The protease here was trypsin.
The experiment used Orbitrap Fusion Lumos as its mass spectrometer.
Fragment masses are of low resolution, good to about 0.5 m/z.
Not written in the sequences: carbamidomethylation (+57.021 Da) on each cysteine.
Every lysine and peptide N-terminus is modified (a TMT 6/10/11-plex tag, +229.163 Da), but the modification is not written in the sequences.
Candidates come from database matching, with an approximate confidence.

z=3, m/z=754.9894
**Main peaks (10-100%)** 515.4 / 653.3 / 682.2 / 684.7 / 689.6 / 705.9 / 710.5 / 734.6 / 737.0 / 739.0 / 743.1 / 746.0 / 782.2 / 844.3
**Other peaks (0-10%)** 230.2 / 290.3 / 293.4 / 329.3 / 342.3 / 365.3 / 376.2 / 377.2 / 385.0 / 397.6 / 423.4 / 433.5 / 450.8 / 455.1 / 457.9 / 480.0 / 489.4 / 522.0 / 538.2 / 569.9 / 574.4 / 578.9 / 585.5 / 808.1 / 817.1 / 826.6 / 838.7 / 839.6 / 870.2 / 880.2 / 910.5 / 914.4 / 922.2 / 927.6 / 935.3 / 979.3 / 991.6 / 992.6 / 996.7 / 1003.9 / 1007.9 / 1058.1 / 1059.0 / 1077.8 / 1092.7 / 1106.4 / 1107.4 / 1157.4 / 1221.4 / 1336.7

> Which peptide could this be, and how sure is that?
#1 LNQVCFDDDGTSS[+79.9663]PQDR (probable, 85%)
#2 LNQVCFDDDGTS[+79.9663]SPQDR (unlikely, 10%)
#3 LNQVCFDDDGT[+79.9663]SSPQDR (unlikely, 5%)
The site of the modification is ambiguous.

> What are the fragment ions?
710.5 is y12²⁺, 684.7 is b4, 515.4 is y4, 739.0 is b11-H2O²⁺, 682.2 is y5, 844.3 is b5, 782.2 is b12-H2O²⁺ or y13-NH3²⁺, 585.5 is b3, 991.6 is b6, 870.2 is y7, 1106.4 is b7, 522.0 is y9²⁺, 1221.4 is b8, 1336.7 is b9, 992.6 is b6 M+1, 1157.4 is y10, 290.3 is y2, 1107.4 is b7 M+1

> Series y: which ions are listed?
y2, y4, y5, y7, y9, y10 and y12.